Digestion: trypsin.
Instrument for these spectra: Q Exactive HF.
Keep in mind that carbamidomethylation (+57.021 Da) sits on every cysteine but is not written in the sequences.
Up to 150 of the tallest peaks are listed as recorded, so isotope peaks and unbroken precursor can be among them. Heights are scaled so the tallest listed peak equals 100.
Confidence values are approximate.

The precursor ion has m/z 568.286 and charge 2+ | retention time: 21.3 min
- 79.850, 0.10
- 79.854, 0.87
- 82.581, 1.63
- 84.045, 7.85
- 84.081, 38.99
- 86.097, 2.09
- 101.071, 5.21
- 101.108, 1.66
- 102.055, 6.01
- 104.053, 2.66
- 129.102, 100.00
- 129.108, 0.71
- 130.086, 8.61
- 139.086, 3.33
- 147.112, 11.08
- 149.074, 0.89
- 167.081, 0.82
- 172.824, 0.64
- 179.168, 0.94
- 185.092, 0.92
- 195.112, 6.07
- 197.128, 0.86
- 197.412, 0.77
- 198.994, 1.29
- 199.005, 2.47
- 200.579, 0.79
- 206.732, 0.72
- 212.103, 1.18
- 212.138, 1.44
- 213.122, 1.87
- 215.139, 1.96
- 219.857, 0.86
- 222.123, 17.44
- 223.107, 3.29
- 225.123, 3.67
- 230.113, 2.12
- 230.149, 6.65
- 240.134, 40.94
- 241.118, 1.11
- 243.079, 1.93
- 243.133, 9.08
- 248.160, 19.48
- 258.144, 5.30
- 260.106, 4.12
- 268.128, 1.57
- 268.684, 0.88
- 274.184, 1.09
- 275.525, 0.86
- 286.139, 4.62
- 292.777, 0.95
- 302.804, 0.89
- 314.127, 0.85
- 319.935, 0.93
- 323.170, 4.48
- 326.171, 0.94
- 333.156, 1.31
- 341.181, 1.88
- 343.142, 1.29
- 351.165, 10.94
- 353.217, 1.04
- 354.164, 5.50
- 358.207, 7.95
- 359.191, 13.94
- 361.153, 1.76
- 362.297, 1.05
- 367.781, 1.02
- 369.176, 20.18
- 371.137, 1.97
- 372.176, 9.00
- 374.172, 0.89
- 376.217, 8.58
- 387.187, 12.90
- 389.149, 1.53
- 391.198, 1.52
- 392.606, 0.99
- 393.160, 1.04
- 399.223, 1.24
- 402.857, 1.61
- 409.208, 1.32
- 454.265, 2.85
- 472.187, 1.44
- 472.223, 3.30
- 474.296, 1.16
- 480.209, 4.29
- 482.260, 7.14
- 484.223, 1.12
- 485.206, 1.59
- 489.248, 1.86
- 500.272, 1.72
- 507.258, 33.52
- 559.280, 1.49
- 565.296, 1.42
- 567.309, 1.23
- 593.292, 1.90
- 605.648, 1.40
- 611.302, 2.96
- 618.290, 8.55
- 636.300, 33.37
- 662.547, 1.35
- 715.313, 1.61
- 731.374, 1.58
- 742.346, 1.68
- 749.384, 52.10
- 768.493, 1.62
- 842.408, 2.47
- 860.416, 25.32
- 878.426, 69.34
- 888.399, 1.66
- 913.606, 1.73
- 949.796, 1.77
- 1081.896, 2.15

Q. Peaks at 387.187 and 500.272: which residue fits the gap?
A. gap=113.085; residue=leucine or isoleucine (L/I); residue mass=113.084

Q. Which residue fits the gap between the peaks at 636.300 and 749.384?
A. Observed difference: 113.084. Matching residue: leucine or isoleucine (L/I). Residue mass: 113.084.

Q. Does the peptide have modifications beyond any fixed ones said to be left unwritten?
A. No modifications to list.

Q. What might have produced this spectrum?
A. EKELEMQTK 0.99

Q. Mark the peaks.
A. 147.112: y1, 248.160: y2, 376.217: y3, 507.258: y4, 636.300: y5, 749.384: y6, 878.426: y7, 258.144: b2, 387.187: b3, 500.272: b4, 129.102: y1-H2O, 130.086: y1-NH3, 358.207: y3-H2O, 489.248: y4-H2O, 618.290: y5-H2O, 731.374: y6-H2O, 860.416: y7-H2O, 240.134: b2-H2O, 241.118: b2-NH3, 369.176: b3-H2O, 482.260: b4-H2O, 611.302: b5-H2O, 742.346: b6-H2O, 102.055: a1, 230.149: a2, 359.191: a3, 559.280: parent-H2O^2, 212.103: int(QT-H2O), 215.139: int(EL-CO), 225.123: int(EL-H2O), 230.113: int(QT), 243.133: int(EL), 260.106: int(MQ), 343.142: int(MQT-H2O), 354.164: int(ELE-H2O), 361.153: int(MQT), 371.137: int(EMQ-H2O), 372.176: int(ELE), 374.172: int(LEM), 389.149: int(EMQ), 84.045: E-H2O immonium, 84.081: K-NH3 immonium, 86.097: L/I immonium, 101.071: Q immonium, 101.108: K immonium, 104.053: M immonium